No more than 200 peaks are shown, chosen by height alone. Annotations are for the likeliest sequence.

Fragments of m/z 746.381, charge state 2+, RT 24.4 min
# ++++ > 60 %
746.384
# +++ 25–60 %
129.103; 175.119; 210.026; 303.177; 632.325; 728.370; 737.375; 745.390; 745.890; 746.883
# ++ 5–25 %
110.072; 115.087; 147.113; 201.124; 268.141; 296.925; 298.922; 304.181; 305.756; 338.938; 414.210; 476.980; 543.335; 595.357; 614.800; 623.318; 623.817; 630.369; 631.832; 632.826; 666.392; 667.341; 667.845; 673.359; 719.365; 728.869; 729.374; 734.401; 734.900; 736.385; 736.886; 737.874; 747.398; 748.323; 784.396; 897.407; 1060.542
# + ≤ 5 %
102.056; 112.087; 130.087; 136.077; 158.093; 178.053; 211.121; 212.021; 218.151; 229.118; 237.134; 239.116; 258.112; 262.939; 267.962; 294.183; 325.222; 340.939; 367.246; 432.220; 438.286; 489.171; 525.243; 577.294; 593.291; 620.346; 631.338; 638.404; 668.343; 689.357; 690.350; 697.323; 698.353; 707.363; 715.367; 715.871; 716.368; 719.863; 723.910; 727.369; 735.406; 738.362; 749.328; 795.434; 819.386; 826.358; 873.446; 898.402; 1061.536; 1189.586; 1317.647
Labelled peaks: 102.06 (immonium E); 112.09 (immonium R-NH3); 158.09 (y1-NH3+); 175.12 (y1+); 201.12 (a2+); 229.12 (b2+); 303.18 (y3+); 304.18 (y3+ iso1); 367.25 (internal PLR); 414.21 (y4-H2O+); 432.22 (y4+); 438.29 (internal PLRA); 595.36 (b5+); 614.80 (b11-H2O++); 623.32 (y11-H2O++); 623.82 (y11-H2O++ iso1); 632.33 (y11++); 632.83 (y11++ iso1); 666.39 (b6+); 673.36 (y6+); 737.38 (parent-H2O++); 737.87 (parent-H2O++ iso1); 746.38 (parent++); 746.88 (parent++ iso1); 819.39 (b7+); 826.36 (y7+); 897.41 (y8+); 898.40 (y8+ iso1); 1060.54 (b9+); 1061.54 (b9+ iso1); 1189.59 (b10+); 1317.65 (b12+)
Suggested sequence: VEPLRAELQEGAR with an aluminium ion in place of three protons (+23.958 Da); the site is not settled (confidence 0.90)
Protein match: Apolipoprotein A-I (APOA1, P02647) | Protein's organism: Homo sapiens | Neutral mass: 1490.747 Da

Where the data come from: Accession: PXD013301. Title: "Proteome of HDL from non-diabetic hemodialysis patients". Species of origin: Homo sapiens. Sample conditions: material: HDL from plasma; clinical group: healthy control (potential kidney donor). The protease here was trypsin. Tandem mass spectra were obtained on Q Exactive.